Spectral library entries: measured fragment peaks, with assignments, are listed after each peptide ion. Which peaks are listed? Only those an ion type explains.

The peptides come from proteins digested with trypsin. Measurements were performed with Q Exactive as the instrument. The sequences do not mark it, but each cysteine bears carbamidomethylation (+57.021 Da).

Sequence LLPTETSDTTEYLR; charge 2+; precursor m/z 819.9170
136.076	3	immonium Y
171.113	23	internal-PT-CO
175.119	9	y(1)
181.097	12	internal-PT-H2O
199.108	18	internal-PT
199.181	20	a(2)
203.103	4	internal-TT
227.175	5	b(2)
231.098	5	internal-TE
310.140	15	internal-PTE-H2O
328.150	10	internal-PTE
429.198	6	internal-PTET
451.267	12	y(3)
580.310	3	y(4)
631.258	4	internal-PTETSD
681.357	13	y(5)
782.405	48	y(6)
897.432	30	y(7)
966.448	5	y(8)-H2O
984.465	64	y(8)
1067.498	5	y(9)-H2O
1085.512	93	y(9)
1196.542	25	y(10)-H2O
1214.555	83	y(10)
1297.593	12	y(11)-H2O
1315.603	75	y(11)
1394.642	17	y(12)-H2O
1412.656	100	y(12)
Posterior probability: 99%

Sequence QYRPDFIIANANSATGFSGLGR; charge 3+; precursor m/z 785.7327
371.167	9	internal-ANAN
489.278	13	y(5)
636.346	12	y(6)
660.310	22	b(5)
693.369	42	y(7)
794.417	60	y(8)
807.379	54	b(6)
865.454	36	y(9)
892.466	14	a(7)
903.432	8	b(7)-NH3
920.463	100	b(7)
952.485	36	y(10)
1005.553	14	a(8)
1033.547	46	b(8)
1049.499	10	y(11)-NH3
1066.529	51	y(11)
1104.583	31	b(9)
1137.566	15	y(12)
1218.624	11	b(10)
1251.608	11	y(13)
Posterior probability: 99%